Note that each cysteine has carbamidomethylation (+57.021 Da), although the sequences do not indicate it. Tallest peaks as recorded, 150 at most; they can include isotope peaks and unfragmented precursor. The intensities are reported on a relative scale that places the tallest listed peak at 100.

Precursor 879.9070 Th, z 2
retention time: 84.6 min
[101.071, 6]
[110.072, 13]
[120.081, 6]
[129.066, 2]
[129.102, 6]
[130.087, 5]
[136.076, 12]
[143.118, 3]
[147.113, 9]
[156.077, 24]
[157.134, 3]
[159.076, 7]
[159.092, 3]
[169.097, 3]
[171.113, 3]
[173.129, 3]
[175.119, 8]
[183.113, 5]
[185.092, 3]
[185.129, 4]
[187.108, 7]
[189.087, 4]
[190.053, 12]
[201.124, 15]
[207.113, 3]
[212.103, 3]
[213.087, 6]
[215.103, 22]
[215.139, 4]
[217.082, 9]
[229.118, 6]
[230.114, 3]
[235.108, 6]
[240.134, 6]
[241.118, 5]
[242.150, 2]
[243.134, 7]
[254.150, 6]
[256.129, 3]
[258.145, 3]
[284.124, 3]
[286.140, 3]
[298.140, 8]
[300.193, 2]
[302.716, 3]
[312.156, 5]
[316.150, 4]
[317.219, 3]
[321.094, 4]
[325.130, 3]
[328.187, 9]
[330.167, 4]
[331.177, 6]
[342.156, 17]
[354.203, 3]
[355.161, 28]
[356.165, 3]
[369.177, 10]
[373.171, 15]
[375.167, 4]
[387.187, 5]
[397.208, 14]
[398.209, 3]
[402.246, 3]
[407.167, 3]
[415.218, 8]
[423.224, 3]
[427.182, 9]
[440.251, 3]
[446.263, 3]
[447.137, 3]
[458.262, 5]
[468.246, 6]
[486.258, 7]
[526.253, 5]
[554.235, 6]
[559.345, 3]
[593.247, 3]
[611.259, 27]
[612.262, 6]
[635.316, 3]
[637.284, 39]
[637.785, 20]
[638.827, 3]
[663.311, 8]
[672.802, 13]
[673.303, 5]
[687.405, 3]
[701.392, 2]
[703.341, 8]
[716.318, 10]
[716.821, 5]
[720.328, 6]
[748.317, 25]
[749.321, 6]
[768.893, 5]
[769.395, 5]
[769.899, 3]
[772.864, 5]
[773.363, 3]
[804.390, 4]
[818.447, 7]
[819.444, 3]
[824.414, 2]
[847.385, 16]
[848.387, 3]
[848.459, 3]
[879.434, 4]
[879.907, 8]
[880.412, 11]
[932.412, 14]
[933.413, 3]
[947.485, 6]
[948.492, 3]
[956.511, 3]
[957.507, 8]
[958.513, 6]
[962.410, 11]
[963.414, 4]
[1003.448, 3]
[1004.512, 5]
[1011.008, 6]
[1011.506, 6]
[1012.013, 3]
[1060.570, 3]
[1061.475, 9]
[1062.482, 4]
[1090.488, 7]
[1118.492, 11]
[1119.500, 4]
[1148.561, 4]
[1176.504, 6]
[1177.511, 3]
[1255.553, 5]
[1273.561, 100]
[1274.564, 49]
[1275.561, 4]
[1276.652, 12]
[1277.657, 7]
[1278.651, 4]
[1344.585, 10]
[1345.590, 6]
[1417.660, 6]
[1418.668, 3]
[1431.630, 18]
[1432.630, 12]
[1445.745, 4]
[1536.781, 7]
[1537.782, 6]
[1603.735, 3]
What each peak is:
- 156.077: y1 +H
- 342.156: y2 +W
- 554.235: y4 +PD
- 611.259: y5 +G
- 748.317: y6 +H
- 847.385: y7 +V
- 962.410: y8 +D
- 1061.475: y9 +V
- 1176.504: y10 +D
- 1273.561: y11 +P
- 637.284: y11++
- 1344.585: y12 +A
- 672.802: y12++
- 1431.630: y13 +S
- 716.318: y13++
- 772.864: y14++ +I
- 215.103: b2 +VD
- 328.187: b3 +I
- 415.218: b4 +S
- 486.258: b5 +A
- 1148.561: b11
- 1417.660: b14 +GPD
- 1603.735: b15 +W
- 593.247: y5-H2O
- 1255.553: y11-H2O
- 397.208: b4-H2O
- 468.246: b5-H2O
- 187.108: a2
- 300.193: a3
- 458.262: a5
- 879.907: parent++
- 159.076: SA internal
- 169.097: AP internal
- 173.129: IS-CO internal
- 183.113: IS-H2O internal
- 185.092: PD-CO internal
- 201.124: IS internal
- 213.087: PD internal
- 229.118: DI internal
- 256.129: SAP internal
- 284.124: APD internal
- 298.140: DIS-H2O internal
- 312.156: PDV internal
- 316.150: DIS internal
- 387.187: DISA internal
- 407.167: HGPD internal
- 427.182: PDVD internal
- 526.253: PDVDV internal
- 663.311: PDVDVH internal
- 110.072: Imm-H
- 159.092: Imm-W
- 398.209: b4-H2O isotope
- 612.262: y5 isotope
- 637.785: y11++ isotope
- 673.303: y12++ isotope
- 716.821: y13++ isotope
- 749.321: y6 isotope
- 773.363: y14++ isotope
- 848.387: y7 isotope
- 880.412: parent++ isotope
- 963.414: y8 isotope
- 1062.482: y9 isotope
- 1177.511: y10 isotope
- 1274.564: y11 isotope
- 1275.561: y11 2nd isotope
- 1345.590: y12 isotope
- 1418.668: b14 isotope
- 1432.630: y13 isotope
Proposed sequence: VDISAPDVDVHGPDWH
P(correct): 99%
Could also be: n/a
Calculated mass: 1757.8009 Da; Bonds covered: 13 of 15; Source protein: Neuroblast differentiation-associated protein AHNAK (AHNAK, Q09666); Position in protein: 1364-1379; Organism: Homo sapiens; Neutral mass: 1757.799 Da; Order not fixed by the main ion series: V1-D2, P13-D14

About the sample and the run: Source species: Homo sapiens. The sample: material: saliva; clinical group: healthy; fraction: 4. The peptide ions were fragmented by HCD.